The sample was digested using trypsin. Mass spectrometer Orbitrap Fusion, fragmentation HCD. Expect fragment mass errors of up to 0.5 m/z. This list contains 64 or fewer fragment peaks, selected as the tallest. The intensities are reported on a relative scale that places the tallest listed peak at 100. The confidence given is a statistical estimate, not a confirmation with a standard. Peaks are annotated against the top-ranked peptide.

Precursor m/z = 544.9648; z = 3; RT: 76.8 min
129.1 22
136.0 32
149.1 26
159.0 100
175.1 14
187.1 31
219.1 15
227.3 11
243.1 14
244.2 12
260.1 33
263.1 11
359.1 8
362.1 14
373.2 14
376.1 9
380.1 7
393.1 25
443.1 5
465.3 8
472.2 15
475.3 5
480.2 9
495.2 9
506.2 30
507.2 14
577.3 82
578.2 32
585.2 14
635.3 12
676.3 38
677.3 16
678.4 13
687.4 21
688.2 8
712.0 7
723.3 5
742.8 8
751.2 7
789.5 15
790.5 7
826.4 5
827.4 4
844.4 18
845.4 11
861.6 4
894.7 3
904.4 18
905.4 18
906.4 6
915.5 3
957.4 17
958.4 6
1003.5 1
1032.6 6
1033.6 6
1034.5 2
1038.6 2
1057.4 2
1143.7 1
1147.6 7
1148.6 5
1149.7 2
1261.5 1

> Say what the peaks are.
175.1 (y1) | 187.1 (b3++) | 243.1 (b2-NH3) | 260.1 (b2) | 373.2 (b3) | 376.1 (y3-NH3) | 393.1 (y3) | 506.2 (y4) | 507.2 (y4 isotope) | 577.3 (y5) | 578.2 (y5 isotope) | 676.3 (y6) | 677.3 (y6 isotope) | 687.4 (y12++) | 789.5 (y7) | 790.5 (y7 isotope) | 826.4 (b7-H2O) | 844.4 (b7) | 845.4 (b7 isotope) | 904.4 (y8) | 957.4 (b8) | 958.4 (b8 isotope) | 1032.6 (y9) | 1038.6 (b9-H2O) | 1147.6 (y10) | 1148.6 (y10 isotope)

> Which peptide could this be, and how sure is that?
MQILDKDIVALMSR
Assignment confidence: confident, 99%

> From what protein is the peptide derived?
DNA topoisomerase 2 (top2a.L, Q6INT0), residues 226 to 239 (shared; other genes: 1).

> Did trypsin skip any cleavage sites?
1, C-terminal to K6.

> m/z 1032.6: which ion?
It is y9 at m/z 1032.6: the last 9 residues (KDIVALMSR), charge 1+.